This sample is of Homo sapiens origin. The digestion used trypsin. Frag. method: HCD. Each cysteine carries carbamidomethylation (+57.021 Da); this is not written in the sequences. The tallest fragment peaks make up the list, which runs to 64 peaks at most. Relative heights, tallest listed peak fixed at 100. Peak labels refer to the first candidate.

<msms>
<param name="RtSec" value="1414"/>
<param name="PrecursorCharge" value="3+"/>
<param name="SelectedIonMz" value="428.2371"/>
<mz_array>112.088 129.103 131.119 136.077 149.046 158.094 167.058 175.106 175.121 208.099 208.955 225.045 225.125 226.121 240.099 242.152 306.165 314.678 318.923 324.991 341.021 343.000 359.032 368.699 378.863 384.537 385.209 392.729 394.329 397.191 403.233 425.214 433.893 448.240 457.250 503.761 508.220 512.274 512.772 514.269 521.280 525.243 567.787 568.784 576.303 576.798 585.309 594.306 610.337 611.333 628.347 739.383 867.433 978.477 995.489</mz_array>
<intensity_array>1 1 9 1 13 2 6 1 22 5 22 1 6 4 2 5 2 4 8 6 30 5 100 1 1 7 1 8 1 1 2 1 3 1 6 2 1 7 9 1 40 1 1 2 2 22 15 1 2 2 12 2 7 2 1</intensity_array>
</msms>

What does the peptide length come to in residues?
It has 10 residues.

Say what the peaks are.
112.088 = imm R-NH3 | 158.094 = y1-NH3 | 175.121 = y1 | 225.125 = b2-NH3 | 242.152 = b2 | 306.165 = y5-NH3++ | 314.678 = y5++ | 392.729 = y6++ | 403.233 = y3 | 457.250 = y7++ | 512.274 = y8-H2O++ | 512.772 = y8-NH3++ | 514.269 = y4-NH3 | 521.280 = y8++ | 576.303 = y9-H2O++ | 576.798 = y9-NH3++ | 585.309 = y9++ | 610.337 = y5-H2O | 628.347 = y5

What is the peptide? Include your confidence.
LQQERPQLDR, high, 99%

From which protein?
t-SNARE domain-containing protein 1 (TSNARE1, Q96NA8), residues 332 to 341.

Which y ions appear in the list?
y1, y3, y5, y6, y7, y8 and y9.

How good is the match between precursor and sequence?
From the calculated m/z, 428.2336, an error of +8.2 ppm follows.